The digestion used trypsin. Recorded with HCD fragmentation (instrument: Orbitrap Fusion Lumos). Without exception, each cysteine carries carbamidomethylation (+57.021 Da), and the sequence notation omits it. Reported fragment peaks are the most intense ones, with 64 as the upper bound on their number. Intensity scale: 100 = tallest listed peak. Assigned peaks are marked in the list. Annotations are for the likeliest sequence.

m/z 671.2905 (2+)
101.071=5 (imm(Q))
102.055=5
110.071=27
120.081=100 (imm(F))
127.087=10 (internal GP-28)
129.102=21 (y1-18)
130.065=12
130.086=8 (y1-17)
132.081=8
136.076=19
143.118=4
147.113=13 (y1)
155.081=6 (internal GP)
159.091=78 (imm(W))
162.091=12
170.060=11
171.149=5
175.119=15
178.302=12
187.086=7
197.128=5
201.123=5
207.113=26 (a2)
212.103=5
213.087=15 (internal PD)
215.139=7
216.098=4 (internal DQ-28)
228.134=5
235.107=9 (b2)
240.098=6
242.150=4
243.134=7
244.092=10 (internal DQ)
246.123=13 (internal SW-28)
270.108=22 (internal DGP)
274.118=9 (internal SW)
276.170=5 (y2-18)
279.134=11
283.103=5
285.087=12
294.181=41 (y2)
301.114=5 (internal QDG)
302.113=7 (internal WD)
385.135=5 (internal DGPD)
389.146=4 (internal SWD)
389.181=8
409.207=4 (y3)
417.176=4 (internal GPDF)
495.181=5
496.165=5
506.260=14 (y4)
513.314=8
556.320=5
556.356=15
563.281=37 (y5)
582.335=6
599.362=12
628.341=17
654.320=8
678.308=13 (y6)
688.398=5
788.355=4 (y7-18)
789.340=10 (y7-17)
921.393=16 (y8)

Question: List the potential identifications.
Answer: FSWDQDGPDFK
Conf.: 99%
Competing matches: n/a

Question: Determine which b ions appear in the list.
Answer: b2.

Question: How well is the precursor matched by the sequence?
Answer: The theoretical value, m/z 671.2909, yields a relative error of -0.7 ppm.